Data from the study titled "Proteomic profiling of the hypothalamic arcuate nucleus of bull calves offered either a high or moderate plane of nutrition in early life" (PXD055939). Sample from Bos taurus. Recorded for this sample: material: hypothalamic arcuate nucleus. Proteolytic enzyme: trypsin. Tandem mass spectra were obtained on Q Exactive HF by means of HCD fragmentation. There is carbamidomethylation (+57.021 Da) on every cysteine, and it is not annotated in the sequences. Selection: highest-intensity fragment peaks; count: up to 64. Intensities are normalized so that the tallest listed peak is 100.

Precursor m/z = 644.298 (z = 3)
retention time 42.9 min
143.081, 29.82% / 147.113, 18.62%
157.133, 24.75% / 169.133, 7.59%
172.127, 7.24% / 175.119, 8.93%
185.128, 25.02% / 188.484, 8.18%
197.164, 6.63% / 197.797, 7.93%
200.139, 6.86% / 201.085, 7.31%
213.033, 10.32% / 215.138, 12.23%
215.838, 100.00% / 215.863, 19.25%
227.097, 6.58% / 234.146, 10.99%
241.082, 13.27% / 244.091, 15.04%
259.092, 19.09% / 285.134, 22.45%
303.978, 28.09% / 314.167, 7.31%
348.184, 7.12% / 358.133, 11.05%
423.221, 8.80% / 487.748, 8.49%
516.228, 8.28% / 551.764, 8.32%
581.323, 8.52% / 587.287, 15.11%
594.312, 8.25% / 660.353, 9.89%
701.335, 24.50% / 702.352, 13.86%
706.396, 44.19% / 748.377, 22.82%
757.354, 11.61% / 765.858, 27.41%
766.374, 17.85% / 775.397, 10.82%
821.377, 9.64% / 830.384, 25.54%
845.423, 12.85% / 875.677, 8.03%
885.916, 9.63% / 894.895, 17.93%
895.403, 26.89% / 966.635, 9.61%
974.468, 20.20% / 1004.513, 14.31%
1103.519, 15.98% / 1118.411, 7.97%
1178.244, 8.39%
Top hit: AAEEELDAEDRPAWNSK (99%)
Chemical formula: C81H123N23O32 | Theoretical neutral mass: 1929.8704 Da | Explained intensity: 29% | Cleavages seen: 10 of 16 | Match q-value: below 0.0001 | Observed mass: 1929.872 Da | Residues whose order the peaks leave open: L6-D7, E9-R11, P12-W14
Peaks accounted for: 147.113 y_1, 234.146 y_2, 348.184 y_3, 702.352 y_6, 551.764 y_9²⁺, 587.287 y_10²⁺, 701.335 y_12²⁺, 765.858 y_13²⁺, 830.384 y_14²⁺, 894.895 y_15²⁺, 143.081 b_2, 757.354 y_13-NH3²⁺, 821.377 y_14-H2O²⁺, 885.916 y_15-H2O²⁺, 895.403 y_15²⁺+i